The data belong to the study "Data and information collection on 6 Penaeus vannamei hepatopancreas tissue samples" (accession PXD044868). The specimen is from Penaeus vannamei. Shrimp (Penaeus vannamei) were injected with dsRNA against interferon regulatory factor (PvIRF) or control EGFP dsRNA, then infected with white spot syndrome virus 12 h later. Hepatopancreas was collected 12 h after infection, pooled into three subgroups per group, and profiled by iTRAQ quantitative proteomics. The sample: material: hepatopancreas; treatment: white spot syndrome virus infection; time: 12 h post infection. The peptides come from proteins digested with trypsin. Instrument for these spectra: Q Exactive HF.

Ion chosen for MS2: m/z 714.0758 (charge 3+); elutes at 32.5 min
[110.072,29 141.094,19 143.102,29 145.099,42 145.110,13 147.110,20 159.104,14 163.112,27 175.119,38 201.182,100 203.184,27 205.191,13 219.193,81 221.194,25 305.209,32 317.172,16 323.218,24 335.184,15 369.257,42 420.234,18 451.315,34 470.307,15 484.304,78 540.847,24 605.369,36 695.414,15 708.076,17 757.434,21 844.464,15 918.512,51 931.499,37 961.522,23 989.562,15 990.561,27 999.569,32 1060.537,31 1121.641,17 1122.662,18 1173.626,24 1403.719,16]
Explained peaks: 175.119: y1+, 757.434: y7+, 844.464: y8+, 931.499: y9+, 1060.537: y10+, 1173.626: y11+, 1403.719: y13+, 369.257: b1++, 484.304: b3++, 540.847: b4++, 605.369: b5++, 918.512: b12-NH3++, 708.076: prec-H2O+++
Candidate peptides:
1. [iTRAQ8plex]-K[iTRAQ8plex]TEIESSGGQLNLR	0.99
Calculated monoisotopic mass: 2139.2109 Da
Error: -2.5 ppm
Matched intensity: 37%
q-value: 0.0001
From protein: Leucine-rich PPR motif-containing protein, mitochondrial (C7M84_015486, A0A423SQJ1)